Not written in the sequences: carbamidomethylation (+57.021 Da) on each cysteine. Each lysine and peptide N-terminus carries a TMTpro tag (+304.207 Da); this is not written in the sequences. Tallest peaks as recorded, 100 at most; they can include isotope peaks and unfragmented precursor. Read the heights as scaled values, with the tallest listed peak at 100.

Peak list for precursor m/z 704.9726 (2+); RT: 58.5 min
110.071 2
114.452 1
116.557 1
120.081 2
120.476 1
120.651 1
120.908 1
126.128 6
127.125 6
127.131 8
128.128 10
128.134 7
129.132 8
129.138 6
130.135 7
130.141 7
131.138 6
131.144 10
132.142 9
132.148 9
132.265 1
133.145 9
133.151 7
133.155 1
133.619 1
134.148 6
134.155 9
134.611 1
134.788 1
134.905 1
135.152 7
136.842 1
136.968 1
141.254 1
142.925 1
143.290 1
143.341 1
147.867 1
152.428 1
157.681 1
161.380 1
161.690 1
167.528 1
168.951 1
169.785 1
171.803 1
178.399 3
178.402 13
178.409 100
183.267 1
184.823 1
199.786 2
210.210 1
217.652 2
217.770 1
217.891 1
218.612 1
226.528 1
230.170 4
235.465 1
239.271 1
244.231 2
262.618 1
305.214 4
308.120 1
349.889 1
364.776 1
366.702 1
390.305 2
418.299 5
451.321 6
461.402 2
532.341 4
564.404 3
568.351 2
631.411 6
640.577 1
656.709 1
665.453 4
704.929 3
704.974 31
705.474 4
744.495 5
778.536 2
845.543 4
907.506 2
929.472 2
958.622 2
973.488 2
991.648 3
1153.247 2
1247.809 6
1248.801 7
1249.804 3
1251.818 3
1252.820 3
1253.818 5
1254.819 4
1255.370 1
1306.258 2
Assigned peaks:
451.321 y1 +K
564.404 y2 +L
665.453 y3 +T
778.536 y4 +L
991.648 y6 +NV
418.299 b1 +L
532.341 b2 +N
631.411 b3 +V
744.495 b4 +L
845.543 b5 +T
958.622 b6 +L
390.305 a1
704.974 prec²⁺
305.214 cleaved tag
126.128 reporter ion
127.125 reporter ion
127.131 reporter ion
128.128 reporter ion
128.134 reporter ion
129.132 reporter ion
129.138 reporter ion
130.135 reporter ion
130.141 reporter ion
131.138 reporter ion
131.144 reporter ion
132.142 reporter ion
132.148 reporter ion
133.145 reporter ion
133.151 reporter ion
133.155 reporter ion
134.148 reporter ion
134.155 reporter ion
135.152 reporter ion
705.474 prec²⁺ iso1
Peptide matches:
  LNVLTLK | 0.99
Mods: only the fixed ones; Monoisotopic mass: 1407.9310 Da; Mass error: -0.3 ppm; Intensity explained: 50%; Bond coverage: 6 of 6; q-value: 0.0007; Protein match: PTB-containing, cubilin and LRP1-interacting protein (PID1, Q7Z2X4); Position in protein: 53-59; Organism: Homo sapiens

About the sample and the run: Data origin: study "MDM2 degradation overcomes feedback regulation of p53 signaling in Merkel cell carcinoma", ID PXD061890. The material is from Homo sapiens. Protease: trypsin. The measurements used Orbitrap Fusion Lumos as the mass spectrometer and HCD for fragmentation.